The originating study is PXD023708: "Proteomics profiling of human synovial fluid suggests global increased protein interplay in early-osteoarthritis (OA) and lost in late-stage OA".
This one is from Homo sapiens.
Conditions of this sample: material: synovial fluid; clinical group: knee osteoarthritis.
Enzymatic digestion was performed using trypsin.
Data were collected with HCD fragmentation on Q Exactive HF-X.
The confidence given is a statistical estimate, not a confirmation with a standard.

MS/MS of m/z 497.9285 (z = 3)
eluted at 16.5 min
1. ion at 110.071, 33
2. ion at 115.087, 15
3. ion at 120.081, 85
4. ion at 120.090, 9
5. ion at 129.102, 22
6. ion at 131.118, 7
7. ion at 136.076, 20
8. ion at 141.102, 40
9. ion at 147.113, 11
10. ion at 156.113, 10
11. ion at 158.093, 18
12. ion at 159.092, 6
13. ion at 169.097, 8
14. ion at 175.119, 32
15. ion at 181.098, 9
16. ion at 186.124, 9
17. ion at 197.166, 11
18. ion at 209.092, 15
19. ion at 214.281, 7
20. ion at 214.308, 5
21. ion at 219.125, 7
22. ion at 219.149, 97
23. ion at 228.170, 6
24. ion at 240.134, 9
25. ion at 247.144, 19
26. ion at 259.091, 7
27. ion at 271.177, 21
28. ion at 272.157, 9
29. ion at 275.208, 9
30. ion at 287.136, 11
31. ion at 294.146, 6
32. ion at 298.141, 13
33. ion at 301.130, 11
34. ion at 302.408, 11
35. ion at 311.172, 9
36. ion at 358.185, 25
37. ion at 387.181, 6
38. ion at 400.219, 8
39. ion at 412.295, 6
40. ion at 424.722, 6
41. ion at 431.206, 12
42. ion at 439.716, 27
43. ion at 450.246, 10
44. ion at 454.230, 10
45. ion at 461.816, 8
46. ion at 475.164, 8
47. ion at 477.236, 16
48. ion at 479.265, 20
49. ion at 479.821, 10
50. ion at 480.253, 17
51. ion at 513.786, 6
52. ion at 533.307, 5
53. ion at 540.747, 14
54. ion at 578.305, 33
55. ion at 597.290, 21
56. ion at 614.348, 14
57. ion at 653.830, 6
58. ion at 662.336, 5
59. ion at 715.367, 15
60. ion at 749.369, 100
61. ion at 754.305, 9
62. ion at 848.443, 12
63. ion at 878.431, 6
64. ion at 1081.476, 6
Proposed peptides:
1. K(cam)IISDYHQQFR: 75%
2. (cam)-KIISDYHQQFR: 10%
Taxon: Homo sapiens
Assigned peaks, assuming the first:
120.08,immonium F
141.10,b2-18(2+)
110.07,immonium H
578.31,y4
175.12,y1
439.72,y6(2+)
358.19,y5(2+)
597.29,y9(2+)
136.08,immonium Y
158.09,y1-17
715.37,y5
614.35,b5
540.75,y8(2+)
431.21,y6-17(2+)
450.25,y3
653.83,y10(2+)
878.43,y6
412.30,b3